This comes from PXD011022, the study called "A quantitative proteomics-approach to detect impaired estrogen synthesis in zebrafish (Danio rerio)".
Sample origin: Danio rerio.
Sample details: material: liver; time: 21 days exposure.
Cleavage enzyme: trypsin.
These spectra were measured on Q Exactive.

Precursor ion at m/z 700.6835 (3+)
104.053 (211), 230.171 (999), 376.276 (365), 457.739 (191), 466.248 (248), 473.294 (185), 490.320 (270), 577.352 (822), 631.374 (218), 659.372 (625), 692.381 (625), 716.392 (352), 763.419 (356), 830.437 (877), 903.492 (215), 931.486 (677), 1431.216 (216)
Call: [TMT6plex]-VSGWGNTMSSTADSNK[TMT6plex] (confidence 99%)
Modified residues: a TMT 6/10/11-plex tag on the N-terminus and a TMT 6/10/11-plex tag on K16; Molecular formula: C82[13C]8H144N22[15N]2O31S; Calculated mass: 2099.0359 Da; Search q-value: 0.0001; Measured neutral mass: 2099.029 Da; Residues the ladder does not order: V1-G3, M8-T11
Annotated peaks:
104.053 211 immonium M
230.171 999 cleaved tag
376.276 365 y1
457.739 191 n/a
466.248 248 n/a
473.294 185 b3
490.320 270 y2
577.352 822 y3
631.374 218 a4
659.372 625 b4
692.381 625 y4
716.392 352 b5
763.419 356 y5
830.437 877 b6
903.492 215 a7
931.486 677 b7
1431.216 216 n/a